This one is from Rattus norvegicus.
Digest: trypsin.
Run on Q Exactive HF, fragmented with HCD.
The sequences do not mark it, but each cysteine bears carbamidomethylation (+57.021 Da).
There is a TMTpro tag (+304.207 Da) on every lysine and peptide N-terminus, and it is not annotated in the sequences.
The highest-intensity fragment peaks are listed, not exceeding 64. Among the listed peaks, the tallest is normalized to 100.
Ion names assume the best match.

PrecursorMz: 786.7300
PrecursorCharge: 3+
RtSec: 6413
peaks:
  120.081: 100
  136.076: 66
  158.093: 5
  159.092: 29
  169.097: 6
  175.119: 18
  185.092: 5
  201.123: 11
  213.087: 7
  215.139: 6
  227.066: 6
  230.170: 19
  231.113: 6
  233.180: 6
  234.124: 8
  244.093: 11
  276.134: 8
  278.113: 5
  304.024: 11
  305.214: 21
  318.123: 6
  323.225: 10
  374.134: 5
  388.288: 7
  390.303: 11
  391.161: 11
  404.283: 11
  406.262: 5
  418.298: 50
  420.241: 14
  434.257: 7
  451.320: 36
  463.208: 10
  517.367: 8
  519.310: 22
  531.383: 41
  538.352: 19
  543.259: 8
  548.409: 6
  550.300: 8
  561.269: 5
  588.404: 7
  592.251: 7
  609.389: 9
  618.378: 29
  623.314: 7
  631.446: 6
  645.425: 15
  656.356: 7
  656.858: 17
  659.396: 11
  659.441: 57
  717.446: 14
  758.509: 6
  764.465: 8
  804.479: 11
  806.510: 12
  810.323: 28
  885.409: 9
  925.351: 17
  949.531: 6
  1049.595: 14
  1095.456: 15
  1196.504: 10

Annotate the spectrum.
mz,ion
120.081,imm. F
659.441,b3
418.298,b1
531.383,b2
810.323,y6
305.214,intact tag
175.119,y1
925.351,y7
1095.456,y9
1049.595,b6
806.510,b4
244.093,int. QD
390.303,a1
391.161,int. FQD
463.208,y3
1196.504,y10
276.134,int. QF
592.251,y4
631.446,a3
215.139,int. LT
318.123,y2-17
158.093,y1-17

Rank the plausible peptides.
LLQFQDLTGIDSMEQCR
Reliability: 0.99
Lower-ranked matches: nothing close

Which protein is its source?
FAS-associated factor 2 (rCG_24095, A6KAX8), residues 17 to 33; it is shared, with other genes numbering 1.

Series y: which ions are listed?
y1, y3, y4, y6, y7, y9 and y10.